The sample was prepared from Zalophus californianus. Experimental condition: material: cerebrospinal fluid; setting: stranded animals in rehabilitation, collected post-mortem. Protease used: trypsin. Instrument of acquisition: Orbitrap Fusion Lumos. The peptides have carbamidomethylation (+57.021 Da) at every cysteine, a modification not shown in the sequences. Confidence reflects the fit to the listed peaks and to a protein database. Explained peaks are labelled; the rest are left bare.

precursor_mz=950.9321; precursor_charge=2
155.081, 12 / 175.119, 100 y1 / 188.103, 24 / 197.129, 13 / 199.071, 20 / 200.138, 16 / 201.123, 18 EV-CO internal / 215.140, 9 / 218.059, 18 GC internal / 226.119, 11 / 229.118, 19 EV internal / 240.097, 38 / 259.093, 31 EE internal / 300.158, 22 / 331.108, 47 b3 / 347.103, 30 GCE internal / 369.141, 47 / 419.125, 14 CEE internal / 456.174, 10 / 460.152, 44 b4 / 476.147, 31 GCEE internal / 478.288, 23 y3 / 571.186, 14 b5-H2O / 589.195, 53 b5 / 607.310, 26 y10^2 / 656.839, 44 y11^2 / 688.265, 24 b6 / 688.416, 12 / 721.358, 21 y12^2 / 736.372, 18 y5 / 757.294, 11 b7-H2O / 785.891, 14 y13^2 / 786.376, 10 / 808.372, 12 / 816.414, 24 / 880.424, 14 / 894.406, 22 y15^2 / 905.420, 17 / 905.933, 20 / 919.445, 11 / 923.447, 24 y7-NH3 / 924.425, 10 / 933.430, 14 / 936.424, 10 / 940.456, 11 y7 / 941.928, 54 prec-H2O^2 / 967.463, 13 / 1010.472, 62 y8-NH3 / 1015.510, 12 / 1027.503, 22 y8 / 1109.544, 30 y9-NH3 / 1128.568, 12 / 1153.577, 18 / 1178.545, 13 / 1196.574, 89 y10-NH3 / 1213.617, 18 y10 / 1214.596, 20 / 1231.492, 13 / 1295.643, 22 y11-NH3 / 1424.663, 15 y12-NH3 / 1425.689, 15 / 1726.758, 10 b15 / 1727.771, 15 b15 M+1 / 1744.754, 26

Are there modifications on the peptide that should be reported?
Yes; acetylation on the N-terminus.

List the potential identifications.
{"[Acetyl]-AGCEEVSVSGFEEFRR": 0.99}

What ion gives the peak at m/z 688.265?
m/z 688.265 is identified as b6, representing the first 6 residues (AGCEEV), charge 1+.